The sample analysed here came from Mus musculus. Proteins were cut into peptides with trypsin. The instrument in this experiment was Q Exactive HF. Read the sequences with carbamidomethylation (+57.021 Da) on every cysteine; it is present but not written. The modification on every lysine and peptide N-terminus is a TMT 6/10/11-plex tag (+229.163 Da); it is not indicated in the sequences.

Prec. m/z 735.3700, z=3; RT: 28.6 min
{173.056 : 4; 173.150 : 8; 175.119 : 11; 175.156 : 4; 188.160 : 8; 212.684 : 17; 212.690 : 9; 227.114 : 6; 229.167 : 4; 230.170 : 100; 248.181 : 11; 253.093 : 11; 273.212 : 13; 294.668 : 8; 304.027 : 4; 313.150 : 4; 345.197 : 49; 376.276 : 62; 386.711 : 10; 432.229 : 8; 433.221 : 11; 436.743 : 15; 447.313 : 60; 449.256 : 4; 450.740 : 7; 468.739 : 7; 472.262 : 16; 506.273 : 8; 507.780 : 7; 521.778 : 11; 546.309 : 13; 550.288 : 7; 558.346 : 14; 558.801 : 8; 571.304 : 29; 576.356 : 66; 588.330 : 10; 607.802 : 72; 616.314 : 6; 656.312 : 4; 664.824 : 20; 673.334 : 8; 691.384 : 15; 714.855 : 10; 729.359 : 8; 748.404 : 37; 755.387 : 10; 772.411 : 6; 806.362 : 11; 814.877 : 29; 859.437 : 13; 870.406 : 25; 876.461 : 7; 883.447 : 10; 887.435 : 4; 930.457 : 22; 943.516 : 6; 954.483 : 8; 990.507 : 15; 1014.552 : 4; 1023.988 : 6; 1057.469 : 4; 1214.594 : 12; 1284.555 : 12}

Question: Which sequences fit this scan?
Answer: DSRPSQAAGDNQGDEAK
P(correct): 0.99

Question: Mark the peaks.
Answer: 230.170 whole tag, 607.802 b10^2, 576.356 y3, 376.276 y1, 447.313 y2, 345.197 b1, 748.404 y5, 571.304 b3-17, 814.877 b14^2, 930.457 y16^2, 664.824 b11^2, 691.384 y4, 990.507 y7, 558.346 y3-18, 859.437 y6-17, 1214.594 b10, 521.778 b8^2, 806.362 b14-17^2, 883.447 b6-17, 588.330 b3, 755.387 b5-17, 386.711 b5^2, 294.668 b3^2, 432.229 b2, 954.483 b7-17, 729.359 p-18^3, 550.288 b9^2, 450.740 b6^2, 876.461 y6, 772.411 b5, 173.056 internal-GD, 313.150 internal-PSQ, 656.312 b11-17^2

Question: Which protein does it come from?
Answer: Thyroid hormone receptor-associated protein 3 (Thrap3, Q569Z6), residues 186 to 202.

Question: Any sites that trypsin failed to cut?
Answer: Missed sites: 0.

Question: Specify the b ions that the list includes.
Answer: b1, b2, b3, b5, b6, b8, b9, b10, b11 and b14.

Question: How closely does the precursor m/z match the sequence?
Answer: The deviation from the calculated m/z of 735.3696 is +0.5 ppm.